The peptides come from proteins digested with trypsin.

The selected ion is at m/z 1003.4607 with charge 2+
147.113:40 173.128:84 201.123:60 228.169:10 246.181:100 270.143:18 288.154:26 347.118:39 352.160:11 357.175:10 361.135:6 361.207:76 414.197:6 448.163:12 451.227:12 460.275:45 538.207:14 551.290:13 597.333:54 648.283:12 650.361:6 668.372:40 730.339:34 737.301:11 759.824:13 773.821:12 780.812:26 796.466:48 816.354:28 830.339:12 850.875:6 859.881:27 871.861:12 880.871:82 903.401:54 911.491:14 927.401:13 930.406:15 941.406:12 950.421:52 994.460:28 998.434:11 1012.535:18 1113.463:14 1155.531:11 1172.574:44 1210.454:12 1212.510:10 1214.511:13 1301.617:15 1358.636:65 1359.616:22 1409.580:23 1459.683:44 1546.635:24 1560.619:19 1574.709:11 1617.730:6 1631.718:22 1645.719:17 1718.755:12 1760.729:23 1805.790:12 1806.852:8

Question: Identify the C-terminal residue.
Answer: The residue is lysine (K).

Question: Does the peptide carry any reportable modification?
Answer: Yes (carbamidomethylation on C10).

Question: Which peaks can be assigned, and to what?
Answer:
147.113,y1+ +K
246.181,y2+ +V
361.207,y3+ +D
460.275,y4+ +V
597.333,y5+ +H
668.372,y6+ +A
796.466,y7+ +K
911.491,y8+ +D
1012.535,y9+ +T
1172.574,y10+ +C(+57.02)
1301.617,y11+ +E
1358.636,y12+ +G
1459.683,y13+ +T
730.339,y13++
1574.709,y14+ +D
1631.718,y15+ +G
1718.755,y16+ +S
859.881,y16++
1805.790,y17+ +S
903.401,y17++
201.123,b2+ +SL
288.154,b3+ +S
648.283,b7+
1210.454,b12+
1409.580,b14+ +KA
1546.635,b15+ +H
773.821,b15++
1645.719,b16+ +V
1760.729,b17+ +D
880.871,b17++
930.406,b18++ +V
228.169,y2-H2O+
650.361,y6-H2O+
1155.531,y10-NH3+
850.875,y16-H2O++
270.143,b3-H2O+
357.175,b4-H2O+
414.197,b5-H2O+
871.861,b17-H2O++
173.128,a2+
994.460,p-H2O++
347.118,int SSGD
352.160,int HVD
361.135,int SGDT
451.227,int HVDV

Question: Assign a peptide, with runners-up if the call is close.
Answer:
* SLSSGDTGEC(+57.02)TDKAHVDVK - almost certain